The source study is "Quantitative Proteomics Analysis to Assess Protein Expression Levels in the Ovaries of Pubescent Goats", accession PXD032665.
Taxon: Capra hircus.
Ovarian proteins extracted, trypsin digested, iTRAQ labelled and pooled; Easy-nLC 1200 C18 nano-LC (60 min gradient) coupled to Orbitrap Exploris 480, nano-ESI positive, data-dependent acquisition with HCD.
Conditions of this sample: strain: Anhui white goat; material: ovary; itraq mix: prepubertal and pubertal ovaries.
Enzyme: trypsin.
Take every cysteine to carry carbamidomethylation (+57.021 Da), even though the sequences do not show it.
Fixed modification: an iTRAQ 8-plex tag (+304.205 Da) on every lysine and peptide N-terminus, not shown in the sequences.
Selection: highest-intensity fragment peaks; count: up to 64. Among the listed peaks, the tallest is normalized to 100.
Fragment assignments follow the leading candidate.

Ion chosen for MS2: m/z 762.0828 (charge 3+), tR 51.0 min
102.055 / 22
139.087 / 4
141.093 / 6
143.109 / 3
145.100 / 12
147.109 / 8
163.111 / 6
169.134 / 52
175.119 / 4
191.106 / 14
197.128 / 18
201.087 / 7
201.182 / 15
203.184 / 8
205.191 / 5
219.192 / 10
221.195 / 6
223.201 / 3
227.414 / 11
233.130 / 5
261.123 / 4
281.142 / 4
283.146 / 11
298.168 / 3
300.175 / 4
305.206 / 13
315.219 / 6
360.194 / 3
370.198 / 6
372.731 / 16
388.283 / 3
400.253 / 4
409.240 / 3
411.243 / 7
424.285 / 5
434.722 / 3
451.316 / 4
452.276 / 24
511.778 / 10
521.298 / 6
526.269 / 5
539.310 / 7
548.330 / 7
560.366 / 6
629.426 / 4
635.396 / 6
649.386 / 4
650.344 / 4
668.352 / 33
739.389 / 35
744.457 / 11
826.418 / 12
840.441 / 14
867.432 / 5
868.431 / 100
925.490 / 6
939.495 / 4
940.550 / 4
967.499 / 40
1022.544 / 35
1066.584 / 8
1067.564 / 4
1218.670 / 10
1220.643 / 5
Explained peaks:
ion	m/z
b5	868.431
internal VP-CO	169.134
b6	967.499
b4	739.389
y6	1022.544
b3	668.352
b1	452.276
imm. E	102.055
internal VP	197.128
a5	840.441
y4	826.418
internal PVKD	744.457
y6++	511.778
y8	1218.670
b2	539.310
internal EA	201.087
internal KD	548.330
y5	925.490
b2-H2O	521.298
a1	424.285
b3-H2O	650.344
internal PVK	629.426
Possible identities:
1. FSEAEVVPVPVKDME [99%]
Calculated mass: 2283.2282 Da
Precursor mass error: -0.7 ppm
Bonds covered: 10 of 14
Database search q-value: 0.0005
Precursor neutral mass: 2283.227 Da
Specificity: one end was not made by the enzyme
Residues the ladder does not order: P8-V9, K12-E15